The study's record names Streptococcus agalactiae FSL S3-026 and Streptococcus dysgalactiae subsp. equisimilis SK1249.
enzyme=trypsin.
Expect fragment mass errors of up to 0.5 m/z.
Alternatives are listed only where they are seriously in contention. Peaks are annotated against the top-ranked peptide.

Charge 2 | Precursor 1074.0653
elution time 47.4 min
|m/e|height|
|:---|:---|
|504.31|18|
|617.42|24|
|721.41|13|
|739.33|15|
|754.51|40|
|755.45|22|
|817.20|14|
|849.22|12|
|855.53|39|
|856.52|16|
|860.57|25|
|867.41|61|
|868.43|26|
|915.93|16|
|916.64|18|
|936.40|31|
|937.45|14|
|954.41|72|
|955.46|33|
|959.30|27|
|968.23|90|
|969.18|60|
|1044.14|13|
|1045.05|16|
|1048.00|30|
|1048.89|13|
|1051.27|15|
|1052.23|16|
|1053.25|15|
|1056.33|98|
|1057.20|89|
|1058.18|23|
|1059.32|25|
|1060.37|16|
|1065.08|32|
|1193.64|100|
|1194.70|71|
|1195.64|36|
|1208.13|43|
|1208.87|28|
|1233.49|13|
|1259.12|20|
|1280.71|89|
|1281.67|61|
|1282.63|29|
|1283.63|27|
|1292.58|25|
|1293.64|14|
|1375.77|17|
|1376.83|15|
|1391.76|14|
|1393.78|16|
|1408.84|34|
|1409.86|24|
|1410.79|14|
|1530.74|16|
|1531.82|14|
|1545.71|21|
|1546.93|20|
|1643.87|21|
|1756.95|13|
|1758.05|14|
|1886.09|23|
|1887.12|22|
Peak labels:
- y4, 504.31
- y5 +L, 617.42
- y6 +H, 754.51
- y7 +T, 855.53
- y10 +PQL, 1193.64
- y11 +S, 1280.71
- y12 +Q, 1408.84
- y13 +H, 1545.71
- y14^2 +S, 817.20
- y15^2 +S, 860.57
- y17^2 +SQ, 968.23
- b7, 739.33
- b8 +Q, 867.41
- b9 +S, 954.41
- b12 +PQL, 1292.58
- b13 +T, 1393.78
- b14 +H, 1530.74
- b15 +L, 1643.87
- b16 +L, 1756.95
- b17 +E, 1886.09
- y12-NH3, 1391.76
- b7-H2O, 721.41
- b9-H2O, 936.40
- b13-H2O, 1375.77
- p-H2O^2, 1065.08
- y6 M+1, 755.45
- y7 M+1, 856.52
- b8 M+1, 868.43
- b9 M+1, 955.46
- y10 M+1, 1194.70
- y11 M+1, 1281.67
- b12 M+1, 1293.64
- b13-H2O M+1, 1376.83
- y12 M+1, 1409.86
- b14 M+1, 1531.82
- b16 M+1, 1758.05
- b17 M+1, 1887.12
Call: LVSQSSHQSPQLTHLLESR
Conf.: 99%
Mods: none | Monoisotopic mass: 2146.1131 Da | Error: +1.4 ppm | Share of listed intensity explained: 62% | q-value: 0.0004 | Measured neutral mass: 2146.116 Da | Order not fixed by the main ion series: L1-V2, S3-Q4, P10-L12, S18-R19